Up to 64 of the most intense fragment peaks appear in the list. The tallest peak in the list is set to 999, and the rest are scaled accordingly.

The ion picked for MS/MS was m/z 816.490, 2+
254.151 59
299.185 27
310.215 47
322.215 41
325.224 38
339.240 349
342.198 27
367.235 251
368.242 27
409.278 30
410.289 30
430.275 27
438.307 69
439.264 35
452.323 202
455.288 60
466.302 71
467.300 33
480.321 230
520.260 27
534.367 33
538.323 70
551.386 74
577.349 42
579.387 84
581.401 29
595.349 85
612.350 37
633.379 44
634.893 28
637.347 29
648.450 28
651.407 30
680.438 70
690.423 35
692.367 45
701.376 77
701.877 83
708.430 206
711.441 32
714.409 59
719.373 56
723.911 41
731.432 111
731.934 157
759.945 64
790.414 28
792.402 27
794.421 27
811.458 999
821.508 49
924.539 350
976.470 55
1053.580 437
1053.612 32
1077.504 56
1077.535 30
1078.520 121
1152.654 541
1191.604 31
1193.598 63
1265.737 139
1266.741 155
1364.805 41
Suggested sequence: LGPVIVEIPHFAALR (confidence 0.99)
Mods: none; Molecular formula: C78H126N20O18; Explained intensity: 76%; From protein: Ankyrin-2 (ANK2, Q01484); Neutral mass: 1630.965 Da; Cleavage: one end was not made by the enzyme; Residues whose order the peaks leave open: A12-R15
Annotated peaks: 254.151: internal GPV, 310.215: internal PVI, 339.240: a4, 367.235: b4, 430.275: y4, 452.323: a5, 455.288: internal IVEI, 480.321: b5, 538.323: internal PVIVE, 577.349: y5, 579.387: b6, 633.379: y11²⁺, 637.347: internal PHFAAL, 651.407: internal PVIVEI, 680.438: a7, 690.423: b7-H2O, 708.430: b7, 714.409: y6, 731.432: y13²⁺, 731.934: y13²⁺ 13C, 759.945: y14²⁺, 811.458: y7, 821.508: b8, 924.539: y8, 1053.580: y9, 1152.654: y10, 1265.737: y11, 1266.741: y11 13C, 1364.805: y12

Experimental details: Taxon: Homo sapiens. Conditions of this sample: material: cerebral cortex; clinical group: chronic traumatic encephalopathy; extract: sarkosyl-insoluble fraction. enzyme=trypsin. Recorded on timsTOF Pro.